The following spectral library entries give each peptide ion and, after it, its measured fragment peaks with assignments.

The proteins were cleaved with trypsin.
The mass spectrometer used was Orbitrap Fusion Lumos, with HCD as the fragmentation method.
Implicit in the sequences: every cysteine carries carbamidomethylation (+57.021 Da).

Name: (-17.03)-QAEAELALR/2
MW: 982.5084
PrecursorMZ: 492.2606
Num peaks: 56
101.246 4
101.387 5
102.055 9 immonium E
103.035 4
110.071 8
120.080 31
124.100 4
125.094 4
128.930 4
129.102 15
130.086 8
130.854 4
136.075 12
136.125 5
136.131 5
136.175 5
143.118 9
147.112 10
166.086 10
172.977 6
173.128 5
175.119 25 y1
178.258 36
178.268 100
183.077 9 b2
185.165 5
186.178 6
187.143 5
201.086 13
201.123 7
201.915 6
218.149 7
227.102 8
229.117 6
242.150 8
275.822 7
288.202 19 y2
312.118 12 b3
348.195 7
359.240 10 y3
385.831 6
401.451 7
472.324 14 y4
482.531 7
483.263 11
527.218 8
551.286 6
576.296 8
601.366 17 y5
637.418 8
672.398 8 y6
674.371 9
696.389 10
697.394 20
703.376 8
743.473 17
Certainty: 0.99

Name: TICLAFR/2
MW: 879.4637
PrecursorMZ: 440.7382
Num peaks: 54
101.071 5
104.053 1
110.071 1
120.081 4 immonium F
126.892 1
129.102 2
133.043 8 immonium C(cam)
135.362 1
136.070 1
136.075 18
142.122 3
143.117 2
147.113 3
158.092 3 y1-NH3
169.133 3
173.128 1
175.119 15 y1
178.258 4
178.268 11
187.144 96 a2
190.097 1
191.117 2
197.128 2 b2-H2O
201.123 2
215.139 10 b2
222.451 1
229.100 1
233.132 3
246.127 9 int. IC-CO
249.159 14
274.121 7 int. IC
277.154 2
284.160 2
305.160 3 y2-NH3
306.857 1
322.187 3 y2
333.673 3 y5(2+)
339.700 2
345.158 6 int. CLA
359.192 2
375.168 3 b3
376.196 2 y3-NH3
386.204 1
393.224 18 y3
397.163 2
403.229 3
506.307 19 y4
603.344 25
619.353 4
649.309 4 y5-NH3
666.337 100 y5
748.405 3
766.407 6
779.424 2 y6
Certainty: 0.99